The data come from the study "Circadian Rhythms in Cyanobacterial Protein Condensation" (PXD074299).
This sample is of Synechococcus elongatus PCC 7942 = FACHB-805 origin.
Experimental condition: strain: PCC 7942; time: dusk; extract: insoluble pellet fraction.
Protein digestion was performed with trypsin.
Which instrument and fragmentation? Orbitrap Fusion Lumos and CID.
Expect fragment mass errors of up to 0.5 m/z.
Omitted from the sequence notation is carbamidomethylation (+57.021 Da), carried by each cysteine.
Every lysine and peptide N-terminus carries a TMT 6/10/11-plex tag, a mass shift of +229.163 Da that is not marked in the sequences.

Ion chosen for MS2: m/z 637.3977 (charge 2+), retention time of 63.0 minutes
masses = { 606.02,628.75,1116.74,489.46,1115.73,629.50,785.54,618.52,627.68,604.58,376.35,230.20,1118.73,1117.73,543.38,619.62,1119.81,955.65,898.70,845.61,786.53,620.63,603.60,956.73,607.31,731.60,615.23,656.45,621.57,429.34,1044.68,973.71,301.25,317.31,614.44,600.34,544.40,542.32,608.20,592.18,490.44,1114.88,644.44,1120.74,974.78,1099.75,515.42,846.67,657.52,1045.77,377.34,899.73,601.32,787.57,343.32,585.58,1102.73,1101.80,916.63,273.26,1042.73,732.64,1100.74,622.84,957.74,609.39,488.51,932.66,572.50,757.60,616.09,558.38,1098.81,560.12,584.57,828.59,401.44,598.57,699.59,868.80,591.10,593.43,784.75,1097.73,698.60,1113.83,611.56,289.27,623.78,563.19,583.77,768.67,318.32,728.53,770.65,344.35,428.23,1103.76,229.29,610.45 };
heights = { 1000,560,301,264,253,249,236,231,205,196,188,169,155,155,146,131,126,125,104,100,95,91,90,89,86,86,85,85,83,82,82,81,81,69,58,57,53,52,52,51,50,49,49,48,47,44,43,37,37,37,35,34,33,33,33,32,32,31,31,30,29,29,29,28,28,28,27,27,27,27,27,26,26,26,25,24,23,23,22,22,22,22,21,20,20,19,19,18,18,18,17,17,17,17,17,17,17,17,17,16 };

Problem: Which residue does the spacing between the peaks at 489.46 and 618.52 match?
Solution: A residue mass of 129.04, that of glutamate (E), matches the observed gap of 129.06.

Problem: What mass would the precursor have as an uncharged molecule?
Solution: 1272.781 Da, where the mass equals 2 times (m/z − 1.00728).

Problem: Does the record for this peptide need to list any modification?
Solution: None to report.

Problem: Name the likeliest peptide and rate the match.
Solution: {"AQNIELK": "99%"}

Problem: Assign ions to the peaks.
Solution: y1 = 376.35, y2 = 489.46, y3 = 618.52, y4 = 731.60, y5 = 845.61, y6 = 973.71, b1 = 301.25, b2 = 429.34, b3 = 543.38, b4 = 656.45, b5 = 785.54, b6 = 898.70, y5-NH3 = 828.59, y6-H2O = 955.65, a1 = 273.26, a2 = 401.44, a3 = 515.42, precursor-H2O(2+) = 628.75, y1 isotope = 377.34, y2 isotope = 490.44, b3 isotope = 544.40, b4 isotope = 657.52, y4 isotope = 732.64, b5 isotope = 786.53, y5 isotope = 846.67, b6 isotope = 899.73, y6-H2O isotope = 956.73, y6 isotope = 974.78